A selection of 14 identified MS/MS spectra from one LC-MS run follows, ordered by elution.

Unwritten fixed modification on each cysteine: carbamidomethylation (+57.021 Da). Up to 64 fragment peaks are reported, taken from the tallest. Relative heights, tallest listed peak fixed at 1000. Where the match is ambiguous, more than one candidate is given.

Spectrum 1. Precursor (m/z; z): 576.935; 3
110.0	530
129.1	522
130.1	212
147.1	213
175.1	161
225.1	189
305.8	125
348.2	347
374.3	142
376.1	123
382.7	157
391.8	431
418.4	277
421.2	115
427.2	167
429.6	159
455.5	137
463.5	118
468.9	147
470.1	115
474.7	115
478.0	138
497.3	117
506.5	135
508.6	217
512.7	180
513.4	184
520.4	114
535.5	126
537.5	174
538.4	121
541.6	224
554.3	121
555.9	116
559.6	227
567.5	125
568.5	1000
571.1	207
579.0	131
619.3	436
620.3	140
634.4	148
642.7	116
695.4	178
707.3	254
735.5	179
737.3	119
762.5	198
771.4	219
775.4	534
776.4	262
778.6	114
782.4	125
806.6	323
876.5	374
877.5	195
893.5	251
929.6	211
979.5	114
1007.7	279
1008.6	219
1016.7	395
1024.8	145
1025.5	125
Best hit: HRDSAAGSATGVDEAER (99%)
Annotation:
110.0,immonium H
175.1,y1+
348.2,b7++
391.8,b8++
418.4,b9-H2O++
427.2,b9++
468.9,b10-H2O++
478.0,b10++
506.5,b11++
555.9,b12++
567.5,b5+
571.1,parent-H2O+++
619.3,y5+
695.4,b7+
775.4,y7+
776.4,y7+ iso1
782.4,b8+
876.5,y8+
877.5,y8+ iso1

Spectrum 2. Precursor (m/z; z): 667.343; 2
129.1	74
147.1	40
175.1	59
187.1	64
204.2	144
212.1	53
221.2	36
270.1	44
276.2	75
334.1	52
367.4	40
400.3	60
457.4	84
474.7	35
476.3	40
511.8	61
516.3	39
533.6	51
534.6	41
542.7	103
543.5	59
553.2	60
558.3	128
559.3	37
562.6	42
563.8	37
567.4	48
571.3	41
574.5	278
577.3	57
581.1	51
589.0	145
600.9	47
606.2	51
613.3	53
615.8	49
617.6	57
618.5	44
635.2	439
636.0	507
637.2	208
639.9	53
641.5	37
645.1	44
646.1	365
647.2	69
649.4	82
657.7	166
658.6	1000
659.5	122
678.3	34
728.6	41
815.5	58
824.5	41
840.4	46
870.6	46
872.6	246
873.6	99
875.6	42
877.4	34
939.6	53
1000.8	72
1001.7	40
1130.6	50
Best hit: GEM[+15.9949]KGSAVTGPVGK (99%)
Annotation:
129.1,y1-H2O+
147.1,y1+
204.2,y2+
334.1,b3+
400.3,y4+
457.4,y5+
558.3,y6+
559.3,y6+ iso1
574.5,y12++
606.2,b6+
649.4,a7+
657.7,y7+
658.6,parent-H2O++
728.6,y8+
815.5,y9+
872.6,y10+
873.6,y10+ iso1
877.4,b9+

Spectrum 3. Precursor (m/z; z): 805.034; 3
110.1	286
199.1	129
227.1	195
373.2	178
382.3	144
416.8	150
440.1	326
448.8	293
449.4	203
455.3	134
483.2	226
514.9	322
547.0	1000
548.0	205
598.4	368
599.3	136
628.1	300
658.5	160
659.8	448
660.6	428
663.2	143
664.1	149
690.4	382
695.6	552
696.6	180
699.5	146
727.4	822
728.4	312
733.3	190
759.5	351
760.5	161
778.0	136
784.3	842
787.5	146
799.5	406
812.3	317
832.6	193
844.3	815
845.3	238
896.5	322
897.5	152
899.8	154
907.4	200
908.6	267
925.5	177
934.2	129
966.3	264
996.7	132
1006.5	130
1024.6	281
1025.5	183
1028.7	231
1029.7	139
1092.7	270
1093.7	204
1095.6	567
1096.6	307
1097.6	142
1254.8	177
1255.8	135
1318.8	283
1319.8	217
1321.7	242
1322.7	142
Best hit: SEEHDEPTVAPEPVHTAM[+15.9949]HQR (99%)
Annotation:
110.1,immonium H
199.1,b2-H2O+
455.3,a4+
483.2,b4+
547.0,y9++
598.4,b5+
599.3,b5+ iso1
658.5,y5+
659.8,y11++
690.4,y18+++
695.6,y12++
727.4,b6+
728.4,b6+ iso1
733.3,y19+++
759.5,y6+
760.5,y6+ iso1
799.5,parent-H2O+++
844.3,y15++
896.5,y7+
897.5,y7+ iso1
899.8,y16-H2O++
907.4,b8-H2O+
908.6,y16++
925.5,b8+
966.3,y17++
1006.5,b9-H2O+
1024.6,b9+
1025.5,b9+ iso1
1092.7,y9+
1093.7,y9+ iso1
1095.6,b10+
1096.6,b10+ iso1
1318.8,y11+
1319.8,y11+ iso1
1321.7,b12+
1322.7,b12+ iso1

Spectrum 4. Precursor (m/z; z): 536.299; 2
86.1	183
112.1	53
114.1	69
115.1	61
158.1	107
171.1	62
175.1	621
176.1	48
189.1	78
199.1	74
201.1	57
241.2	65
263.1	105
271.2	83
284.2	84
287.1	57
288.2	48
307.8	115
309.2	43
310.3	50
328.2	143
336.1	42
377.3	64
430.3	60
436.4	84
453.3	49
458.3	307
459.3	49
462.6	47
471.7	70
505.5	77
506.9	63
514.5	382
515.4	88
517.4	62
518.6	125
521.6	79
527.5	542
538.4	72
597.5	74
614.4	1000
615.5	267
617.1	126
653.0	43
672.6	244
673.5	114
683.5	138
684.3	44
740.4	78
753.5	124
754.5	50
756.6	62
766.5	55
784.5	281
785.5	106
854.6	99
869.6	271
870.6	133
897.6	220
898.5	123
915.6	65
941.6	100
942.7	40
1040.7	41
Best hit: [+42.0106]-ASTRPGATLR (99%)
Annotation:
114.1,b1+
158.1,y1-NH3+
175.1,y1+
201.1,b2+
271.2,y2-NH3+
284.2,b3-H2O+
307.8,y6++
430.3,a4+
436.4,y8++
458.3,b4+
459.3,b4+ iso1
517.4,y5+
527.5,parent-H2O++
538.4,b5-NH3+
597.5,y6-NH3+
614.4,y6+
615.5,y6+ iso1
683.5,b7+
684.3,b7+ iso1
753.5,y7-NH3+
754.5,y7-NH3+ iso1
756.6,a8+
766.5,b8-H2O+
784.5,b8+
785.5,b8+ iso1
854.6,y8-NH3+
869.6,a9+
897.6,b9+
898.5,b9+ iso1
941.6,y9-NH3+
942.7,y9-NH3+ iso1

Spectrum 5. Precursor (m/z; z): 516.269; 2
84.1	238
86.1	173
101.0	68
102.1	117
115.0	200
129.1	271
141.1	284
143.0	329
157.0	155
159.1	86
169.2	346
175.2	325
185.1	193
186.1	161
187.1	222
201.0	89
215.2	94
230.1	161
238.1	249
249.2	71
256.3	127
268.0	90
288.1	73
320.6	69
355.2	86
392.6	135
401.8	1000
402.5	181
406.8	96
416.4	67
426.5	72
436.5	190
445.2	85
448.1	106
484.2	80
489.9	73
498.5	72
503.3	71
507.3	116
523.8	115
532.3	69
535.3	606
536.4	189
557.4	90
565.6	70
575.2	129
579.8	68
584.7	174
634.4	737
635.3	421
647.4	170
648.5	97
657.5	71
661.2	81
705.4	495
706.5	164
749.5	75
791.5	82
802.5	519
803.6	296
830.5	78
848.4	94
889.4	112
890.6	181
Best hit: AASPAVSCLR (99%)
Annotation:
86.1,immonium L/I
143.0,b2+
175.2,y1+
230.1,b3+
401.8,y7++
448.1,y3+
507.3,parent-H2O++
535.3,y4+
536.4,y4+ iso1
634.4,y5+
705.4,y6+
706.5,y6+ iso1
802.5,y7+
803.6,y7+ iso1
889.4,y8+

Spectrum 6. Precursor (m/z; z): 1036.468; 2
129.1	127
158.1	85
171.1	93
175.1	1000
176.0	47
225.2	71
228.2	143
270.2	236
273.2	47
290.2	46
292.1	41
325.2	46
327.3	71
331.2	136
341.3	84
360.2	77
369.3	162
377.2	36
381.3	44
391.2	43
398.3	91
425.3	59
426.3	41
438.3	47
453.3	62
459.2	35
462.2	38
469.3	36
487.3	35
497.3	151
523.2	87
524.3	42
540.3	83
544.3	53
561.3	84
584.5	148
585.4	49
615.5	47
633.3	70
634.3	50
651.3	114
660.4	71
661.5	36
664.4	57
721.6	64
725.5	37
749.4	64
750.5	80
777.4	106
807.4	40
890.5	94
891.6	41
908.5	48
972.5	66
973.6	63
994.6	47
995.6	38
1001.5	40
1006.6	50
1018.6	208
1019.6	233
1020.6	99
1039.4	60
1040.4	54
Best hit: LKADDSSLCSSTGSCATPSK (90%)
Annotation:
129.1,y1-H2O+
225.2,b2-NH3+
331.2,y3+
750.5,y7+
807.4,y8+
890.5,y9-H2O+
891.6,y9-H2O+ iso1
908.5,y9+
972.5,b9-H2O+

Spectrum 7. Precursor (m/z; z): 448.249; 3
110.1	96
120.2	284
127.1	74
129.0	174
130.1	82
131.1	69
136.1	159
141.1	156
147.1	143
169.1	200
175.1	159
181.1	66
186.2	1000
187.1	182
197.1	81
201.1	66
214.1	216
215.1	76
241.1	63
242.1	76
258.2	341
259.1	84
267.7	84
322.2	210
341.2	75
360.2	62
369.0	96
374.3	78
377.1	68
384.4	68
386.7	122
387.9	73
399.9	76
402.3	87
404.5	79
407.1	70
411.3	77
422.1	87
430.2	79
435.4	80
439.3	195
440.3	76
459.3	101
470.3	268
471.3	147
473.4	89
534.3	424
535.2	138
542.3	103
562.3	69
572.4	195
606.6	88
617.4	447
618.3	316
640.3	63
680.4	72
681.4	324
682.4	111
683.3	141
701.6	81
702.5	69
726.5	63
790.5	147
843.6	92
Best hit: LQEEAAEVVAKR (90%)
Annotation:
175.1,y1+
186.2,b3++
214.1,a2+
242.1,b2+
258.2,y7+++
374.3,y3+
473.4,y4+
572.4,y5+
701.6,y6+
843.6,y8+

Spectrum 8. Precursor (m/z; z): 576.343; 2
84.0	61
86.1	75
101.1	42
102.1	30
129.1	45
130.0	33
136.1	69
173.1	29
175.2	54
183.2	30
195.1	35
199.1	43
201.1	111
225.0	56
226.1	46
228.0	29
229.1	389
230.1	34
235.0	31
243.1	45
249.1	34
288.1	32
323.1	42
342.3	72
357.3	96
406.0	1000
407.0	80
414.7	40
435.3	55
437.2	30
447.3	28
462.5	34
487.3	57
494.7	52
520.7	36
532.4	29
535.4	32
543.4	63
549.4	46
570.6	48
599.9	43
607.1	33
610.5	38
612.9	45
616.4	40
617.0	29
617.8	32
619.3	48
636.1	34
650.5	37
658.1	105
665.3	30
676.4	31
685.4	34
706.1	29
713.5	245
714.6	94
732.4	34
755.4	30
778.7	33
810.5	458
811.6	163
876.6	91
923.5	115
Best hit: VELPPEAIKR (99%)
Annotation:
86.1,immonium L/I
175.2,y1+
201.1,a2+
229.1,b2+
342.3,b3+
357.3,y6++
406.0,y7++
487.3,y4+
616.4,y5+
665.3,b6+
713.5,y6+
714.6,y6+ iso1
810.5,y7+
811.6,y7+ iso1
923.5,y8+

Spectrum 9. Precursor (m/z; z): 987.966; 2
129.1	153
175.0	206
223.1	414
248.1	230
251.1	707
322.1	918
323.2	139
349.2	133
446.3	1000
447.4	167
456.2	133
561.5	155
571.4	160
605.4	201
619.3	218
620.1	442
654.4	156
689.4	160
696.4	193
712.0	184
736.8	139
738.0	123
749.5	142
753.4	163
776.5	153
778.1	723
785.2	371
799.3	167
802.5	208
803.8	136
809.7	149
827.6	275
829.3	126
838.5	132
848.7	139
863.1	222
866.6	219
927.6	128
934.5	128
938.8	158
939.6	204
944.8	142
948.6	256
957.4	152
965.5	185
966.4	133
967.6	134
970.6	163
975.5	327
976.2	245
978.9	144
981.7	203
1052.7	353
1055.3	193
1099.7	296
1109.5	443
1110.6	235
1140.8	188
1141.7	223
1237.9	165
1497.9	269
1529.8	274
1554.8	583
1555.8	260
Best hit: SYAVGPSDVCHIQDPTTK (99%)
Annotation:
129.1,y1-H2O+
223.1,a2+
248.1,y2+
251.1,b2+
322.1,b3+
349.2,y3+
446.3,y4+
447.4,y4+ iso1
561.5,y5+
689.4,y6+
749.5,a8+ or y13++
778.1,y14++
802.5,y7+
827.6,y15++
863.1,y16++
939.6,y8+
944.8,y17++
978.9,parent-H2O++
1099.7,y9+
1497.9,y13+
1529.8,b14+
1554.8,y14+
1555.8,y14+ iso1

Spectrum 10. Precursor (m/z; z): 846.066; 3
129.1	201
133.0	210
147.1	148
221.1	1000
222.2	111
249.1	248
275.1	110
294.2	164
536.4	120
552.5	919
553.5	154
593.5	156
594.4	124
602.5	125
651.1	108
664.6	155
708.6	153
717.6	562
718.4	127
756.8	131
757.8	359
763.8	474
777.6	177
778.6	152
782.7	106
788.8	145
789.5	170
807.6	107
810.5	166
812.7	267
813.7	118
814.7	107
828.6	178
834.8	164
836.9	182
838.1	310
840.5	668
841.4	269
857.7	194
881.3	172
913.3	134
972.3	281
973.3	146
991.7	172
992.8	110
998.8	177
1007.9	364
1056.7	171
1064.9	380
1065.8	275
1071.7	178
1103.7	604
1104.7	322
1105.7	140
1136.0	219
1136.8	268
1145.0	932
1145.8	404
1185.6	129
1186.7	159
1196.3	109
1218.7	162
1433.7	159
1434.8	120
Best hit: TFCNATQHKDDDPNDLKELFK (99%)
Annotation:
129.1,y1-H2O+
147.1,y1+
221.1,a2+
249.1,b2+
294.2,y2+
536.4,y4+
552.5,y9++
593.5,b10-H2O++
602.5,b10++
664.6,y5+
717.6,b12++
756.8,b13-H2O++
763.8,y19+++
777.6,y6+
788.8,y13++
812.7,y20+++
840.5,parent-H2O+++
857.7,y14++
972.3,y16++
1007.9,y17++
1064.9,y18++
1103.7,y9+
1104.7,y9+ iso1
1145.0,y19++
1186.7,b20-H2O++
1218.7,y10+
1433.7,b12+
1434.8,b12+ iso1

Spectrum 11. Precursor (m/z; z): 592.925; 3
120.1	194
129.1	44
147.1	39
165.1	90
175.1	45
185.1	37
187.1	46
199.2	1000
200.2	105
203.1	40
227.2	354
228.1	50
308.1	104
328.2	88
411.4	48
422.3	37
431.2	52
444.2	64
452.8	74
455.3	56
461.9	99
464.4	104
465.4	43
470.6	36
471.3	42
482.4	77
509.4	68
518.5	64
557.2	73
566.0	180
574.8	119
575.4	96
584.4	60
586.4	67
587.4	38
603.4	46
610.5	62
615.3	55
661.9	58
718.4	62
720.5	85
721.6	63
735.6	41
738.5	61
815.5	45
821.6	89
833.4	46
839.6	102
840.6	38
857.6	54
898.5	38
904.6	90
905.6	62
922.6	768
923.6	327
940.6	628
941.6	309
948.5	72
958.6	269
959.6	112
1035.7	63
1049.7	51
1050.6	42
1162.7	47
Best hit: FCFCLTDDDGDGKVK (90%)
Annotation:
120.1,immonium F
129.1,y1-H2O+
147.1,y1+
308.1,b2+
431.2,y4+
455.3,b3+
603.4,y6+
615.3,b4+
661.9,y12++
718.4,y7+
735.6,y13++
833.4,y8+
948.5,y9+
1049.7,y10+
1050.6,y10+ iso1
1162.7,y11+

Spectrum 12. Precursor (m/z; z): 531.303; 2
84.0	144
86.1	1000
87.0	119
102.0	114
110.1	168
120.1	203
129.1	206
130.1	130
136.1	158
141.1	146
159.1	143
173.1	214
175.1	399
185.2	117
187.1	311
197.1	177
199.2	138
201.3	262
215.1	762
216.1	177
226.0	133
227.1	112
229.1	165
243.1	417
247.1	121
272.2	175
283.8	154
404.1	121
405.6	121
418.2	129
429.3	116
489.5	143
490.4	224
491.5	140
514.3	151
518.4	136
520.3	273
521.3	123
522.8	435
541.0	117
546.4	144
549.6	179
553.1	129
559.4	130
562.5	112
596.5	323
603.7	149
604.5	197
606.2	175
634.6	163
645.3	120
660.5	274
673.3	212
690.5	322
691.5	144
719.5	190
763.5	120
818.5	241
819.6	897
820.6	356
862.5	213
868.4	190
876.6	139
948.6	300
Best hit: LEEGIFVVR (99%)
Annotation:
120.1,immonium F
175.1,y1+
215.1,a2+
243.1,b2+
429.3,b4+
520.3,y4+
521.3,y4+ iso1
690.5,y6+
691.5,y6+ iso1
819.6,y7+
820.6,y7+ iso1
948.6,y8+

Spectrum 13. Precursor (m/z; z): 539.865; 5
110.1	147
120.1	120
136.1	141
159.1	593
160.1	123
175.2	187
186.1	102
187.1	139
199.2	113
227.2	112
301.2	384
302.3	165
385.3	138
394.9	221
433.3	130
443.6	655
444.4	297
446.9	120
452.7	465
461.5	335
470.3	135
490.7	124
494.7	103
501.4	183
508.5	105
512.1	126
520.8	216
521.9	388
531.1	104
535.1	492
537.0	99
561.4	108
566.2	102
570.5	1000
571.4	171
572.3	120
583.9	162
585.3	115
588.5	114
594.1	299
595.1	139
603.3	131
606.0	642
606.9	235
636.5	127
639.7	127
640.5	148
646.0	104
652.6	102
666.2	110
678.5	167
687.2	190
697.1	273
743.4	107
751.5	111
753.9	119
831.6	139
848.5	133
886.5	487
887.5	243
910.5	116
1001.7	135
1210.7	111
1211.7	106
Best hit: HYPEHLSGFAAIWNADPDLEKER (99%)
Annotation:
110.1,immonium H
120.1,immonium F
136.1,immonium Y
159.1,immonium W
175.2,y1+
301.2,b2+
443.6,y7++
461.5,b8++
501.4,y8++
535.1,b9++
561.4,y4+
570.5,b10++
594.1,y10++
606.0,b11++
687.2,y11++
743.4,y12++
886.5,y7+
887.5,y7+ iso1
1001.7,y8+
1210.7,b11+
1211.7,b11+ iso1

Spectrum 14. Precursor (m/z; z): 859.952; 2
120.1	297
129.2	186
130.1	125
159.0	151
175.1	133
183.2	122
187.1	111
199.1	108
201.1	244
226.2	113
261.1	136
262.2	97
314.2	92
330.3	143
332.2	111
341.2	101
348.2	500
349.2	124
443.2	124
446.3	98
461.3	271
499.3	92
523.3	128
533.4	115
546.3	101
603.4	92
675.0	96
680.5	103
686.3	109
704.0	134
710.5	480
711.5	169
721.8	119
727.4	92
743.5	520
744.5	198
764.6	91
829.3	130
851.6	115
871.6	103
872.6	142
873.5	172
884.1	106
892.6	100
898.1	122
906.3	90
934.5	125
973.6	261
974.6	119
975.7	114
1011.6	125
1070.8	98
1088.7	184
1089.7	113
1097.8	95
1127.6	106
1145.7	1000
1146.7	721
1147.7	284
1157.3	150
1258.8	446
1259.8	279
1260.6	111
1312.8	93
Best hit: EAFLLGDTEPLSAISR (99%)
Annotation:
120.1,immonium F
175.1,y1+
183.2,b2-H2O+
201.1,b2+
262.2,y2+
330.3,b3-H2O+
348.2,b3+
443.2,b4-H2O+
446.3,y4+
461.3,b4+
533.4,y5+
546.3,a5+
603.4,a6+
743.5,y7+
744.5,y7+ iso1
872.6,y8+
973.6,y9+
974.6,y9+ iso1
1088.7,y10+
1089.7,y10+ iso1
1127.6,y11-H2O+
1145.7,y11+
1146.7,y11+ iso1
1258.8,y12+
1259.8,y12+ iso1

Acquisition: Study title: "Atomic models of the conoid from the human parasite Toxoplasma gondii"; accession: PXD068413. The specimen is from Toxoplasma gondii. The enzyme used for digestion was trypsin. Instrument of acquisition: Orbitrap Eclipse. Fragment m/z values are accurate only to about 0.5.